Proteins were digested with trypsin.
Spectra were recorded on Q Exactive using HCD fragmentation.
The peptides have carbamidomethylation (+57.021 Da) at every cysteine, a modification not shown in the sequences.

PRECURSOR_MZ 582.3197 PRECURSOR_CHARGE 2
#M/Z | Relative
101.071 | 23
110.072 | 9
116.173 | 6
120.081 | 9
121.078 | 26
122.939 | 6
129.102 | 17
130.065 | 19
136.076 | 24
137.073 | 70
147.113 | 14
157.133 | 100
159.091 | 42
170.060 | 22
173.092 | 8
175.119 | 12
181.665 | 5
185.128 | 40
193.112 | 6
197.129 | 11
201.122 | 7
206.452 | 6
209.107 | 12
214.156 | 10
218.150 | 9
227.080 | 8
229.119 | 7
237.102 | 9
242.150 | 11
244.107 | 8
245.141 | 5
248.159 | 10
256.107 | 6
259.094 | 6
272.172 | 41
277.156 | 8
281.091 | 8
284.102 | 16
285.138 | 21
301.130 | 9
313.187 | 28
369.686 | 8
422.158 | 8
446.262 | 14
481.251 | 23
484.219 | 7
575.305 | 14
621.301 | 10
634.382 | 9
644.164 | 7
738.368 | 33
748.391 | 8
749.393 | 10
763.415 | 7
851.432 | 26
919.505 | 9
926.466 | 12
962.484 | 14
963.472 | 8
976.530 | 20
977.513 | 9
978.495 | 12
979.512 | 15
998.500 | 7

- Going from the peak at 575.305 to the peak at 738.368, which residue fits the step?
  Gap 163.063: tyrosine (Y), residue mass 163.063.

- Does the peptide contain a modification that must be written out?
  None.

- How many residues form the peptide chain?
  Peptide length = 10 residues.

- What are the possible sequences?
  AIQIYEEVAK (confidence 0.99)

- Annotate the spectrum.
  {"101.07": "Q immonium", "129.10": "y1-18", "136.08": "Y immonium", "147.11": "y1", "157.13": "a2", "185.13": "b2", "201.12": "y2-17", "218.15": "y2", "313.19": "b3", "369.69": "y6(2+)", "422.16": "YEE internal", "446.26": "y4", "481.25": "y8-18(2+)", "575.31": "y5", "738.37": "y6", "962.48": "y8-17", "979.51": "y8"}

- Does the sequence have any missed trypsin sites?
  No.

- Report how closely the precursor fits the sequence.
  Calculated m/z 582.3190 implies an error of +1.3 ppm.